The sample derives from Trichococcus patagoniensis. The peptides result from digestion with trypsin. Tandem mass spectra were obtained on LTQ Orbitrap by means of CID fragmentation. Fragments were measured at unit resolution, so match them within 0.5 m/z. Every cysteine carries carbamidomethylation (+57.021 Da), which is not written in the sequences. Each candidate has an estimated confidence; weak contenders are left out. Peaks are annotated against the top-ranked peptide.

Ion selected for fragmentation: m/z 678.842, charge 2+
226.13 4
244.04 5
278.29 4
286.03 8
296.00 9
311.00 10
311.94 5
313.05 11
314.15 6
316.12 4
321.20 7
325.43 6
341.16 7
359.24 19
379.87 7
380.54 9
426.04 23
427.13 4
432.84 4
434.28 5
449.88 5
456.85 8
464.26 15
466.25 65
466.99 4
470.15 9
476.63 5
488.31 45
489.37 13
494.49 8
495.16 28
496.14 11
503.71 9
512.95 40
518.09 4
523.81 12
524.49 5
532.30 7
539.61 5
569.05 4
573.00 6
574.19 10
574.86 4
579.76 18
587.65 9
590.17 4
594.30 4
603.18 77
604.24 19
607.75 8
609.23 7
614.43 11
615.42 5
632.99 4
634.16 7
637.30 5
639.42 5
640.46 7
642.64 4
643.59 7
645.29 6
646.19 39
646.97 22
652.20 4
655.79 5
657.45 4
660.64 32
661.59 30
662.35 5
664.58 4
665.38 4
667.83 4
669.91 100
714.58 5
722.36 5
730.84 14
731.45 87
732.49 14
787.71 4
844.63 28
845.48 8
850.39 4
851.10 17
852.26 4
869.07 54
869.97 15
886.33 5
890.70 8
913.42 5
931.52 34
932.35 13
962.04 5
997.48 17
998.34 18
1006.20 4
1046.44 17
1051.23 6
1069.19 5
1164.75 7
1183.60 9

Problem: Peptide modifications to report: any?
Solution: Yes, the following: cyclisation to pyroglutamate on the N-terminus.

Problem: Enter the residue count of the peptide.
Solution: 12 amino acid residues.

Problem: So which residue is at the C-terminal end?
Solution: R, arginine.

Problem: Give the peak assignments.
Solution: 311.00 is b3, 341.16 is y3-H2O, 359.24 is y3, 426.04 is b4, 427.13 is b4 M+1, 466.25 is y8²⁺, 470.15 is y4-H2O, 488.31 is y4, 489.37 is y4 M+1, 495.16 is b5-H2O, 512.95 is b5, 523.81 is y9²⁺, 587.65 is y10²⁺, 603.18 is y5, 604.24 is y5 M+1, 609.23 is b6-NH3, 614.43 is y11-H2O²⁺, 669.91 is p-H2O²⁺, 731.45 is y6, 732.49 is y6 M+1, 844.63 is y7, 845.48 is y7 M+1, 869.07 is b8, 869.97 is b8 M+1, 913.42 is y8-H2O, 931.52 is y8, 932.35 is y8 M+1, 998.34 is b9, 1046.44 is y9

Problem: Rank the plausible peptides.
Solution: [-17.0265]-QAQDSIKDEAIR
Posterior probability: 0.99
Alternatives: none